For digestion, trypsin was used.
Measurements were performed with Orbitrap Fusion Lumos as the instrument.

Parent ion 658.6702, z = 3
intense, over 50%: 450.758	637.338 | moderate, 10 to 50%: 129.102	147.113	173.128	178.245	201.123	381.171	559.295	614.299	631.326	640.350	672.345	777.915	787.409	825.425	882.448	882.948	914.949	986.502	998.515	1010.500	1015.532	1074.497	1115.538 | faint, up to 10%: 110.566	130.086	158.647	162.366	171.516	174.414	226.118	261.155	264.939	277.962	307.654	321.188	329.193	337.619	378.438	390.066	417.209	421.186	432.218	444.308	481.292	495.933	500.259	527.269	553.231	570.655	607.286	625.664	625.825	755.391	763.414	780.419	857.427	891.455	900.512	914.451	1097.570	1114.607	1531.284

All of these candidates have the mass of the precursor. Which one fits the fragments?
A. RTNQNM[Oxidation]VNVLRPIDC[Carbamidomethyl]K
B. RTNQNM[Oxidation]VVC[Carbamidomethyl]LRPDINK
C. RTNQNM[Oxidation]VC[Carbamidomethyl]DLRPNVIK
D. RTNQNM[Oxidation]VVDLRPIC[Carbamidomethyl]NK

Final answer: D, RTNQNM[Oxidation]VVDLRPIC[Carbamidomethyl]NK.

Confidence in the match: firm
Fragment assignments: 129.102 [y1-H2O], 130.086 [y1-NH3], 147.113 [y1], 261.155 [y2], 307.654 [b5 2+], 381.171 [b6 2+], 421.186 [y3], 450.758 [y7 2+], 500.259 [b4], 614.299 [b5], 631.326 [y5], 637.338 [parent-CH4SO 3+], 672.345 [b11 2+], 857.427 [b14 2+], 900.512 [y7], 914.451 [b15 2+], 914.949 [b15 2+ isotope], 998.515 [y8-NH3], 1010.500 [b9-CH4SO], 1015.532 [y8], 1074.497 [b9], 1097.570 [y9-NH3], 1114.607 [y9]